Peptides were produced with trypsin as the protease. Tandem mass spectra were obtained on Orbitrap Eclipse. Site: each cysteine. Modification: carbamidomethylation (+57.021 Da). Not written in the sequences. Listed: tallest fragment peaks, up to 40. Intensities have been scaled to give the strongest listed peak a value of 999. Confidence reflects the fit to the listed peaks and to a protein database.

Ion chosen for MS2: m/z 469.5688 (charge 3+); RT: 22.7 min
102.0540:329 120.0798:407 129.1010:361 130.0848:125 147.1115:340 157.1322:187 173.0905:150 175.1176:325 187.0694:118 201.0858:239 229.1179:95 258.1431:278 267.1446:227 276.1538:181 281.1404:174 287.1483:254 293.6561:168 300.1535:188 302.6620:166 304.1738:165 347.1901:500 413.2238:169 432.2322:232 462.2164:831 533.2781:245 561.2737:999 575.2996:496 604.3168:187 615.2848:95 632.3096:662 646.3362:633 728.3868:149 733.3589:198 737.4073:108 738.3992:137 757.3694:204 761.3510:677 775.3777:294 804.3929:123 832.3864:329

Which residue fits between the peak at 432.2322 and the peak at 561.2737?
Subtraction gives 129.0415, which matches the residue mass of glutamate (E) (129.0426).

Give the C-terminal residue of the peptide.
K, that is, lysine.

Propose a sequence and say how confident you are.
FRQEAEALDAEK (0.99)

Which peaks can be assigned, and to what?
561.2737 is b4 | 462.2164 is y4 | 761.3510 is b6 | 632.3096 is b5 | 646.3362 is y6 | 347.1901 is y3 | 575.2996 is y5 | 120.0798 is imm(F) | 129.1010 is y1-18 | 147.1115 is y1 | 102.0540 is imm(E) | 832.3864 is b7 | 775.3777 is y7 | 258.1431 is y2-18 | 287.1483 is b2-17 | 533.2781 is a4 | 201.0858 is int. EA | 432.2322 is b3 | 757.3694 is y7-18 | 733.3589 is a6 | 300.1535 is int. ALD | 604.3168 is a5 | 276.1538 is y2 | 281.1404 is b4(2+) | 304.1738 is b2 | 173.0905 is int. EA-28 | 130.0848 is y1-17 | 804.3929 is a7 | 187.0694 is int. DA | 615.2848 is b5-17 | 229.1179 is int. LD

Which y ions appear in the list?
y1, y2, y3, y4, y5, y6 and y7.